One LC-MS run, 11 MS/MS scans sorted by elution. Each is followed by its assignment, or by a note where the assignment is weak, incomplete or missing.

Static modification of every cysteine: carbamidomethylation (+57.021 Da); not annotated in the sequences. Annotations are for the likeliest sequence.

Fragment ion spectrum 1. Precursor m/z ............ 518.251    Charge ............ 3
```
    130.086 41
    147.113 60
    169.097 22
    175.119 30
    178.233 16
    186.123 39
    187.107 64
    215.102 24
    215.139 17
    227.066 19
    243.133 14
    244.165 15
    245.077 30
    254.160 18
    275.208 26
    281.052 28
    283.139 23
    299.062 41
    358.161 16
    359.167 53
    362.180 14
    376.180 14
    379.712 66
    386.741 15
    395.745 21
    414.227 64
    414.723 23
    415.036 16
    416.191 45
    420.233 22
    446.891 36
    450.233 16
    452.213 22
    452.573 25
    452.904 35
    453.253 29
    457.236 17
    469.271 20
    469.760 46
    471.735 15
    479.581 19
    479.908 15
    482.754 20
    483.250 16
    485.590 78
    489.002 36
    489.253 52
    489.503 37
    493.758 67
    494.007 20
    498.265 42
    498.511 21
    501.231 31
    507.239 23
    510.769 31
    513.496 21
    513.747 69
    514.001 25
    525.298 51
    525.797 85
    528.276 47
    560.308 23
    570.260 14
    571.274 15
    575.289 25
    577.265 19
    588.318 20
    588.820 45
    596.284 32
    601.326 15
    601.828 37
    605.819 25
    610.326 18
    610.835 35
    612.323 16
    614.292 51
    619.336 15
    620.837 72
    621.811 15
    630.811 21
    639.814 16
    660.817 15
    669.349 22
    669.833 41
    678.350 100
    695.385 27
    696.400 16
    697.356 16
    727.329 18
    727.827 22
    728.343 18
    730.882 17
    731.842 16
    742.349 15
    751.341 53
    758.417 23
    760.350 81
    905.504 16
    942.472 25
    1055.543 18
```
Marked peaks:
* 130.086 = y1-NH3+
* 147.113 = y1+
* 187.107 = a2+
* 215.102 = b2+
* 379.712 = y7++
* 414.227 = y8-H3PO4++
* 471.735 = y9-H3PO4++
* 485.590 = precursor-H3PO4+++
* 528.276 = y10-H3PO4++
* 577.265 = y10++
* 610.326 = b6-H2O+
* 620.837 = y12-H3PO4++
* 660.817 = y12-H2O++
* 669.833 = y12++
* 678.350 = y13-H3PO4++
* 697.356 = b7-H3PO4+
* 727.329 = y13++
* 727.827 = y13++ isotope
* 758.417 = y7+
* 942.472 = y9-H3PO4+
* 1055.543 = y10-H3PO4+
Best candidate: VDGKLDS(+79.97)PSRSPSK
Assignment confidence: very strong
Alternatives: none
Order not fixed by the main ion series: G3-K4, L5-S7, P8-S13

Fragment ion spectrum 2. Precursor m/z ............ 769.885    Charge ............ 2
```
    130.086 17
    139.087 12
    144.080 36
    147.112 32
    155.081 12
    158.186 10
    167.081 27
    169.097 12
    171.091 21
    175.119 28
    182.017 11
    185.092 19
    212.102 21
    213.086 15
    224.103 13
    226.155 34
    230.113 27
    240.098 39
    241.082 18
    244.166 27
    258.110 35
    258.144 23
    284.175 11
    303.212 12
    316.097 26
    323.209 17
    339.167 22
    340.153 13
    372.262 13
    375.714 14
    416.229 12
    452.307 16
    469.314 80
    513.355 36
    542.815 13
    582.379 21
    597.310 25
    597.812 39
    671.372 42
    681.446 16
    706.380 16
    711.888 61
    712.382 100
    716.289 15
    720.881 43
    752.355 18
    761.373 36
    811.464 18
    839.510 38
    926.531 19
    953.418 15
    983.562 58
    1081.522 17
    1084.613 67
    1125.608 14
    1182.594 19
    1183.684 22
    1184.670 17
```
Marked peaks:
* 130.086 = y1-NH3+
* 147.112 = y1+
* 230.113 = a2+
* 240.098 = b2-H2O+
* 241.082 = b2-NH3+
* 258.110 = b2+
* 258.144 = internal VTG
* 303.212 = y2+
* 339.167 = b3-H2O+
* 340.153 = b3-NH3+
* 513.355 = y4+
* 542.815 = y11-H3PO4++
* 582.379 = y5-H3PO4+
* 681.446 = y6-H3PO4+
* 720.881 = precursor-H3PO4++
* 761.373 = precursor-NH3++
* 839.510 = y8-H3PO4+
* 926.531 = y9-H3PO4+
* 983.562 = y10-H3PO4+
* 1081.522 = y10+
* 1084.613 = y11-H3PO4+
* 1182.594 = y11+
* 1183.684 = y12-H3PO4+
Best candidate: QEVTGSSAVS(+79.97)PIRK
Assignment confidence: very strong
Alternatives: none
Order not fixed by the main ion series: Q1-E2, G5-S10, P11-I12

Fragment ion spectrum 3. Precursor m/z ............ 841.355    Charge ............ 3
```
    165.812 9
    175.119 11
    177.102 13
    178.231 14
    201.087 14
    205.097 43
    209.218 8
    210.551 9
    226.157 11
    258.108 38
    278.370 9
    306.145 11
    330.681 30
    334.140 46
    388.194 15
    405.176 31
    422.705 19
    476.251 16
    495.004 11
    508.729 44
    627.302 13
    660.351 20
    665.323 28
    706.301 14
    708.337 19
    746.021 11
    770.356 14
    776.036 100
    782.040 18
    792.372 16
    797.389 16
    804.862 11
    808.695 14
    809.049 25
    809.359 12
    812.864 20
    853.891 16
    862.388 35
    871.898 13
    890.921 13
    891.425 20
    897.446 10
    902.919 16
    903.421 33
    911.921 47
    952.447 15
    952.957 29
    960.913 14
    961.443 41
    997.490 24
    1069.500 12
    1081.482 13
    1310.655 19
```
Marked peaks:
* 175.119 = y1+
* 177.102 = a2+
* 205.097 = b2+
* 258.108 = internal GEA
* 306.145 = a3+
* 330.681 = y5++
* 334.140 = b3+
* 388.194 = y6++
* 405.176 = b4+
* 422.705 = y7-H3PO4++
* 508.729 = y9-H3PO4++
* 660.351 = y5+
* 808.695 = precursor-H3PO4+++
* 960.913 = y18-H3PO4++
* 1310.655 = b14-H3PO4+
Best candidate: FGEAVVVGRPGS(+79.97)GDGDS(+79.97)DQSRNR
Assignment confidence: strong
Alternatives: none
Order not fixed by the main ion series: F1-G2, V5-S17, Q19-N22

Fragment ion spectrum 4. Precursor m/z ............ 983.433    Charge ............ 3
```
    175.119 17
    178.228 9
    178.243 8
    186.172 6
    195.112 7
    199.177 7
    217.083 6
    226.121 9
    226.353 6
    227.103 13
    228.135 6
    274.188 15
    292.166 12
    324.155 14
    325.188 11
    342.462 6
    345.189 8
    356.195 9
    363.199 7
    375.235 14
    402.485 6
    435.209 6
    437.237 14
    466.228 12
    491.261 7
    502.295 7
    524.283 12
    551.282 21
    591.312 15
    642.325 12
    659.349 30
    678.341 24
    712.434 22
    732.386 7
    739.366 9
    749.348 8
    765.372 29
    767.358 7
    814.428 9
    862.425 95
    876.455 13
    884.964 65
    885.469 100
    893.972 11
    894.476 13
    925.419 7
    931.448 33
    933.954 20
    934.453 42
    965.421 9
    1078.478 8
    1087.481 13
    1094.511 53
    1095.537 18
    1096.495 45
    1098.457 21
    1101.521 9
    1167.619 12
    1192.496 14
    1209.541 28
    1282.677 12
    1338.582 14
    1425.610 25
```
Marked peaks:
* 175.119 = y1+
* 195.112 = internal PP
* 217.083 = internal SE
* 226.121 = internal QP
* 227.103 = internal PE
* 228.135 = internal LN
* 274.188 = y2+
* 292.166 = b2+
* 324.155 = internal PPE
* 345.189 = b3-H2O+
* 363.199 = b3+
* 375.235 = y3+
* 437.237 = internal PPEL
* 466.228 = y9-H3PO4++
* 491.261 = b4+
* 551.282 = internal PPELN
* 591.312 = y5+
* 642.325 = b6-NH3+
* 659.349 = b6+
* 678.341 = y6+
* 765.372 = y7+
* 862.425 = y8+
* 931.448 = y9-H3PO4+
* 1094.511 = y10-H3PO4+
* 1096.495 = y20-H3PO4++
* 1192.496 = y10+
* 1209.541 = y11-H3PO4+
* 1338.582 = y12-H3PO4+
* 1425.610 = y13-H3PO4+
Best candidate: YKAQPAPPELNSESEDYS(+79.97)PSSSETVR
Assignment confidence: very strong
Alternatives: none
Order not fixed by the main ion series: Y1-K2, P5-A6, P7-D16, Y17-S18, S22-E23

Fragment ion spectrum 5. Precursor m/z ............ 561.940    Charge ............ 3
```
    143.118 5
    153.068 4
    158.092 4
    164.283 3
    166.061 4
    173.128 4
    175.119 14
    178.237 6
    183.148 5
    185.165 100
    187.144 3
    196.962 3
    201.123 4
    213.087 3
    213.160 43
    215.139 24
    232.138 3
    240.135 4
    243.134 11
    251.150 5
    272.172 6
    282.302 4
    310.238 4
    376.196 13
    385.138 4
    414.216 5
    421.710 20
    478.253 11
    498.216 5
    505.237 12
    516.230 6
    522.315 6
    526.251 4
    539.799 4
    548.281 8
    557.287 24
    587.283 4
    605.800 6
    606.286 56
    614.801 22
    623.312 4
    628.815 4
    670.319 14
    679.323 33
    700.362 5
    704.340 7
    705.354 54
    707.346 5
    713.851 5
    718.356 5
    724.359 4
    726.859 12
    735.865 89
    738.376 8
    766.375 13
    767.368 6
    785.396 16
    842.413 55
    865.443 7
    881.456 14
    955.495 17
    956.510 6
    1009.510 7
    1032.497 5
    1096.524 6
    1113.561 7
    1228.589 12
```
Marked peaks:
* 158.092 = y1-NH3+
* 175.119 = y1+
* 421.710 = b8++
* 478.253 = y9++
* 705.354 = y13-NH3++
* 713.851 = y13++
* 767.368 = y7-H2O+
* 785.396 = y7+
* 842.413 = b8+
* 955.495 = y9+
Best candidate: GEAGREELGSNSPPQR
Assignment confidence: strong
Alternatives: none
Order not fixed by the main ion series: G1-A3, G4-E7, S10-Q15

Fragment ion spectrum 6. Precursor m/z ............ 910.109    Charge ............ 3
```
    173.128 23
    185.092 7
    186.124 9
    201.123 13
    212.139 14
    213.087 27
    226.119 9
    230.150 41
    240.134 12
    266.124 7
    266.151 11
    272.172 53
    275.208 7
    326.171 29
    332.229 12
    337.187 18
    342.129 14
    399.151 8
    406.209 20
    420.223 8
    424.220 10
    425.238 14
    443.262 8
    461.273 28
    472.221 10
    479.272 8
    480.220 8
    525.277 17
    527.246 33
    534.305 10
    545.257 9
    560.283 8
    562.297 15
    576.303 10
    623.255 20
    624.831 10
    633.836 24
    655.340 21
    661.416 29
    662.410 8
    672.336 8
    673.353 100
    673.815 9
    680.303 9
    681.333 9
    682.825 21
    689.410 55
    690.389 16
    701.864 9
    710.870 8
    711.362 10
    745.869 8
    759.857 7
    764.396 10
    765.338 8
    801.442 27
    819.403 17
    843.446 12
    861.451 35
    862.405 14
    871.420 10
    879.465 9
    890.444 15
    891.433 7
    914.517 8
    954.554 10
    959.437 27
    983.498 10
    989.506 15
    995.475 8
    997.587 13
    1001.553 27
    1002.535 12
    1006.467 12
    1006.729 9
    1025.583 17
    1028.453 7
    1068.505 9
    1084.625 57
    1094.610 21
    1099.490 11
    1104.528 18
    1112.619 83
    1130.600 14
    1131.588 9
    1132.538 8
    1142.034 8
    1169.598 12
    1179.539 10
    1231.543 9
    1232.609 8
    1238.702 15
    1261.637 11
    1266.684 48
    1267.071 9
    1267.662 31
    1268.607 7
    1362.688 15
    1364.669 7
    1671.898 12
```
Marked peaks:
* 240.134 = internal PAA
* 266.151 = internal APP
* 272.172 = y2+
* 337.187 = internal PPAA
* 420.223 = internal PGPPA
* 424.220 = internal PPAAS
* 479.272 = b5+
* 480.220 = y9++
* 525.277 = y5-H3PO4+
* 623.255 = y5+
* 661.416 = a7+
* 682.825 = y14-H3PO4++
* 689.410 = b7+
* 759.857 = y16-H3PO4++
* 764.396 = y8-H3PO4+
* 765.338 = y7+
* 861.451 = y9-H3PO4+
* 954.554 = b10+
* 959.437 = y9+
* 1025.583 = b11+
* 1028.453 = y10-H3PO4+
* 1084.625 = a12+
* 1094.610 = b12-H2O+
* 1099.490 = y11-H3PO4+
* 1112.619 = b12+
* 1238.702 = a14+
* 1266.684 = b14+
* 1268.607 = b27-H2O++
* 1671.898 = b19-H3PO4+
Best candidate: RAPPGPLPPAASPGPPAAS(+79.97)PPAAPSS(+79.97)PR
Assignment confidence: strong
Alternatives: none
Order not fixed by the main ion series: R1-G5, P6-L7, P8-A10, P13-G14, P15-S19, P24-S26, P27-R28

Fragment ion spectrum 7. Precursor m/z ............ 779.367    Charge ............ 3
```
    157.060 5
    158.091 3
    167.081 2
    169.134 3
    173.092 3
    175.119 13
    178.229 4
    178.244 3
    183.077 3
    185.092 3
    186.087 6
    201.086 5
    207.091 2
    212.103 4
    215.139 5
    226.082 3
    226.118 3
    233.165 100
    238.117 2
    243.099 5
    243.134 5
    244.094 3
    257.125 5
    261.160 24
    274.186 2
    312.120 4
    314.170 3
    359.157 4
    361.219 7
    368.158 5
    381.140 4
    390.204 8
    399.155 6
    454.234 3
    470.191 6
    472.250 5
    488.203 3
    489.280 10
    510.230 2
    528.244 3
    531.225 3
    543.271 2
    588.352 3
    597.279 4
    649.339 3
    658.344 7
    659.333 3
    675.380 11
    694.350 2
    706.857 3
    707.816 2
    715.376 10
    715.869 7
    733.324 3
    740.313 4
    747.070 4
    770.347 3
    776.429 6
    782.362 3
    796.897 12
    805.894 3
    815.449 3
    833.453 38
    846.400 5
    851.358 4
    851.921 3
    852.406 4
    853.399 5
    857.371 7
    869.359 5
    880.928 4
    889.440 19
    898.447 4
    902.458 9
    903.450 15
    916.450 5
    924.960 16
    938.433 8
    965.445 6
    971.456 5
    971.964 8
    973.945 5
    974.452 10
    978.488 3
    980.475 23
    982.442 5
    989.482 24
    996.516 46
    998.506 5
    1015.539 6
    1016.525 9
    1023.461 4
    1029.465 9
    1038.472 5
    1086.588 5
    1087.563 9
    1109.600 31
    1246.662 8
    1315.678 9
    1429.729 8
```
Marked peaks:
* 158.091 = y1-NH3+
* 173.092 = internal EA-CO
* 175.119 = y1+
* 183.077 = internal EA-H2O
* 186.087 = internal GQ
* 201.086 = internal EA
* 215.139 = internal IE-CO
* 233.165 = a2+
* 243.134 = internal IE
* 257.125 = internal AGQ
* 261.160 = b2+
* 274.186 = y2+
* 314.170 = internal IEA
* 361.219 = y3+
* 390.204 = b3+
* 472.250 = y4-NH3+
* 489.280 = y4+
* 588.352 = y5+
* 675.380 = y6+
* 715.376 = y13-H3PO4++
* 776.429 = y7+
* 782.362 = b14-H3PO4++
* 796.897 = y14-H3PO4++
* 815.449 = y8-H2O+
* 833.453 = y8+
* 889.440 = y16-H3PO4++
* 924.960 = y17-H3PO4++
* 938.433 = y16++
* 965.445 = y17-NH3++
* 973.945 = y17++
* 974.452 = y17++ isotope
* 989.482 = y18-H3PO4++
* 996.516 = y9+
* 1029.465 = y18-H2O++
* 1038.472 = y18++
* 1109.600 = y10+
* 1246.662 = y11+
* 1315.678 = y12-H3PO4+
* 1429.729 = y13-H3PO4+
Best candidate: FIEAGQYNS(+79.97)HLYGTSVQSVR
Assignment confidence: very strong
Alternatives: none
Order not fixed by the main ion series: F1-I2, G5-S9

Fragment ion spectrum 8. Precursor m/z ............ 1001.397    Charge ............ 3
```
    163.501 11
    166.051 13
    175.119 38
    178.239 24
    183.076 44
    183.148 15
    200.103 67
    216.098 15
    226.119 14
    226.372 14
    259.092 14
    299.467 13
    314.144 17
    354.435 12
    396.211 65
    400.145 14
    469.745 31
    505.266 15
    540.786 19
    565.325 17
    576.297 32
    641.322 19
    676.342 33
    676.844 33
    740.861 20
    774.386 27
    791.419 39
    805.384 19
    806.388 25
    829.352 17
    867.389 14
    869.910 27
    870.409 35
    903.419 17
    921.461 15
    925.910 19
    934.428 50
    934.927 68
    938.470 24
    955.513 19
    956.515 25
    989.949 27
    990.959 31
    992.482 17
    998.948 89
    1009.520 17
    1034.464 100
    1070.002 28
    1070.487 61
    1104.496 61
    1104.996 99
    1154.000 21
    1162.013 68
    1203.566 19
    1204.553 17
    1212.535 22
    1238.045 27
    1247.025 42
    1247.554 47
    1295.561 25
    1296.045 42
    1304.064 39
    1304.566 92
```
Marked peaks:
* 175.119 = y1+
* 183.076 = b2-NH3+
* 200.103 = b2+
* 259.092 = internal EE
* 314.144 = b3+
* 396.211 = y6++
* 469.745 = y7++
* 505.266 = y8++
* 540.786 = y9++
* 565.325 = y4+
* 576.297 = y10++
* 676.342 = y12++
* 676.844 = y12++ isotope
* 740.861 = y13++
* 774.386 = y6-NH3+
* 791.419 = y6+
* 805.384 = y14++
* 869.910 = y15++
* 870.409 = y15++ isotope
* 921.461 = y7-NH3+
* 925.910 = y16-NH3++
* 934.428 = y16++
* 934.927 = y16++ isotope
* 938.470 = y7+
* 989.949 = y17-H2O++
* 992.482 = y8-NH3+
* 998.948 = y17++
* 1009.520 = y8+
* 1034.464 = y18++
* 1104.496 = y20-H3PO4++
* 1104.996 = y20-H3PO4++ isotope
* 1162.013 = y21-H3PO4++
* 1212.535 = y22-H3PO4++
* 1296.045 = y23-H3PO4++
Best candidate: AQNS(+79.97)TDS(+79.97)AAEEEEEAEAAAFPEAYRR
Assignment confidence: strong
Alternatives: AQNST(+79.97)DS(+79.97)AAEEEEEAEAAAFPEAYRR (very weak)
Order not fixed by the main ion series: A1-Q2, S4-A8, A15-E16, P21-E22, A23-R25

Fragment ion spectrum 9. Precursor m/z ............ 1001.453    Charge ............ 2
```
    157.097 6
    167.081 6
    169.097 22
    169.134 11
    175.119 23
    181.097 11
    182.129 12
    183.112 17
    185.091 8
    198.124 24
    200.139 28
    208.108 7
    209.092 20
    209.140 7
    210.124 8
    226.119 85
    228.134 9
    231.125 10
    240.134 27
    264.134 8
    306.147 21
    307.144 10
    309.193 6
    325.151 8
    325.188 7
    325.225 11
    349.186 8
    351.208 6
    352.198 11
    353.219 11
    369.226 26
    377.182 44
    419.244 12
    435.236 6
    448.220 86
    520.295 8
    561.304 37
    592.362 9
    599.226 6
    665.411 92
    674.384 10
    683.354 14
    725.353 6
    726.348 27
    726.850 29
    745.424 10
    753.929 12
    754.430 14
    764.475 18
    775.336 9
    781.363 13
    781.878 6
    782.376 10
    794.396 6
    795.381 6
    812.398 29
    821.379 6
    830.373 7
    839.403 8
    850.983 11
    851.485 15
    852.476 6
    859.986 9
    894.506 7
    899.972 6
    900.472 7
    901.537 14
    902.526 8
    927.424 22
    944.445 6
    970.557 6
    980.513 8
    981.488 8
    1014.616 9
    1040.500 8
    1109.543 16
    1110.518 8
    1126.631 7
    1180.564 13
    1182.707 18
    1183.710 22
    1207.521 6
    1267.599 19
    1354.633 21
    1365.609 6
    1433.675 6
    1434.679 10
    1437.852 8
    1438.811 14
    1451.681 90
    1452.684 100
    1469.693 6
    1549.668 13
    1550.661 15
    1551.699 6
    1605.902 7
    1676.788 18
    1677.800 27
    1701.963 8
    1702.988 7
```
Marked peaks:
* 175.119 = y1+
* 200.139 = a2+
* 210.124 = b2-H2O+
* 228.134 = b2+
* 325.188 = b3+
* 419.244 = y3+
* 435.236 = b4-H2O+
* 520.295 = y4+
* 683.354 = y5+
* 726.348 = y13-H3PO4++
* 726.850 = y13-H3PO4++ isotope
* 775.336 = y13++
* 794.396 = y6-H2O+
* 795.381 = y6-NH3+
* 812.398 = y6+
* 927.424 = y7+
* 1040.500 = y8+
* 1109.543 = y9-H3PO4+
* 1180.564 = y10-H3PO4+
* 1207.521 = y9+
* 1267.599 = y11-H3PO4+
* 1354.633 = y12-H3PO4+
* 1451.681 = y13-H3PO4+
* 1452.684 = y13-H3PO4+ isotope
* 1549.668 = y13+
* 1550.661 = y13+ isotope
* 1676.788 = y15-H3PO4+
* 1677.800 = y15-H3PO4+ isotope
Best candidate: QVPQPSSAS(+79.97)LDEYTLMR
Assignment confidence: very strong
Alternatives: none
Order not fixed by the main ion series: Q1-V2, P5-A8, L15-M16

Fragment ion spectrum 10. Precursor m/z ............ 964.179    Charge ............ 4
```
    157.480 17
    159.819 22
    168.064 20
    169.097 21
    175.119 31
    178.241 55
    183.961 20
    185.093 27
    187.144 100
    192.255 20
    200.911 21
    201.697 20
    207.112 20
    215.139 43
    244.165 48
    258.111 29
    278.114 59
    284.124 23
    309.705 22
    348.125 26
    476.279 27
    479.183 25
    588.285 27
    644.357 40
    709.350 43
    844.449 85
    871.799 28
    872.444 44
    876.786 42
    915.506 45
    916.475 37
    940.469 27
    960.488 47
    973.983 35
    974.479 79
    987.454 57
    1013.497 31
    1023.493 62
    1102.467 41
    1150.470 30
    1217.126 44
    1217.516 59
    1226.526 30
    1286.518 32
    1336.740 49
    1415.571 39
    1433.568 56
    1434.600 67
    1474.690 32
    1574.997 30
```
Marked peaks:
* 187.144 = a2+
* 215.139 = b2+
* 244.165 = y2+
* 709.350 = b6+
* 973.983 = y17-H3PO4++
* 974.479 = y17-H3PO4++ isotope
* 1102.467 = b9+
* 1286.518 = b11-H2O+
* 1336.740 = y12-H3PO4+
* 1433.568 = b12+
Best candidate: TLLDHEYDDDSEYNVDSYNMPVKDVDKELS(+79.97)PK
Assignment confidence: strong
Alternatives: none
Order not fixed by the main ion series: T1-L2, L3-E6, Y7-D9, D10-E12, Y13-S30, P31-K32

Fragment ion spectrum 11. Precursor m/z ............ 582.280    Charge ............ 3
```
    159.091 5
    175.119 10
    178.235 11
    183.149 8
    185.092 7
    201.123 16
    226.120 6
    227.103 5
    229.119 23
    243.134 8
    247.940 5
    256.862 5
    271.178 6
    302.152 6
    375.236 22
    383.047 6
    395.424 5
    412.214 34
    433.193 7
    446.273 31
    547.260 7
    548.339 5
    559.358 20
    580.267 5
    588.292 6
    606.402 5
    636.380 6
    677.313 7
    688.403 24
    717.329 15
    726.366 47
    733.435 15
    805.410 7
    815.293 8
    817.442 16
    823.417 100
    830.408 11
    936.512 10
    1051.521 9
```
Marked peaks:
* 175.119 = y1+
* 271.178 = y2-NH3+
* 375.236 = y3+
* 446.273 = y4+
* 559.358 = y5+
* 688.403 = y6+
* 717.329 = b7-H3PO4+
* 815.293 = b7+
* 817.442 = y7+
* 830.408 = b8-H3PO4+
Best candidate: S(+79.97)KSMTAELEELASIR
Assignment confidence: weak
Alternatives: SKS(+79.97)MTAELEELASIR (very weak); SKSMT(+79.97)AELEELASIR (very weak)

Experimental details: The sample was obtained from Mus musculus. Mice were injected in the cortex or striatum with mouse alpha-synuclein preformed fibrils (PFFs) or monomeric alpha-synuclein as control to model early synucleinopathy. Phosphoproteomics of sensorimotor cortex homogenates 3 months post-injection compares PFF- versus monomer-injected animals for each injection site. Digested with trypsin. Acquired on Orbitrap Fusion Lumos with HCD.